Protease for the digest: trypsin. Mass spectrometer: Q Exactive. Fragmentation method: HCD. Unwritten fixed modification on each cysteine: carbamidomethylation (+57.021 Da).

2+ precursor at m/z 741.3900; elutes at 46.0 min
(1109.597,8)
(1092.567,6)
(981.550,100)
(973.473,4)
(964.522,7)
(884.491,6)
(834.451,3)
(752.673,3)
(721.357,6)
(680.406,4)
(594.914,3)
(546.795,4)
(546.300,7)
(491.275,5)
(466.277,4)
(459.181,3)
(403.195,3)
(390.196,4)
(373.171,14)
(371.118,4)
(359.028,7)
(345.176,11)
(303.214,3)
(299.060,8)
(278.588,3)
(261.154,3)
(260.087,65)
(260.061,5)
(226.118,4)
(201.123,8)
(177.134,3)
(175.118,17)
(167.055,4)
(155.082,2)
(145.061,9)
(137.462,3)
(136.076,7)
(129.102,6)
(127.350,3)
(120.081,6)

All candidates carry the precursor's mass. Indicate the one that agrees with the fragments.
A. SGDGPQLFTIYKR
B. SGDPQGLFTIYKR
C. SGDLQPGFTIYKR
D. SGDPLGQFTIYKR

The answer is C, SGDLQPGFTIYKR.

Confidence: 99%
Annotated peaks: immonium F 120.08 | immonium Y 136.08 | b2 145.06 | internal PG 155.08 | y1 175.12 | internal QP 226.12 | b3 260.09 | y2 303.21 | a4 345.18 | b4 373.17 | internal PGFT 403.20 | y3 466.28 | y8 2+ 491.28 | y9-H2O 2+ 546.30 | y9-NH3 2+ 546.80 | y5 680.41 | y7 884.49 | y8-NH3 964.52 | y8 981.55 | y9-NH3 1092.57 | y9 1109.60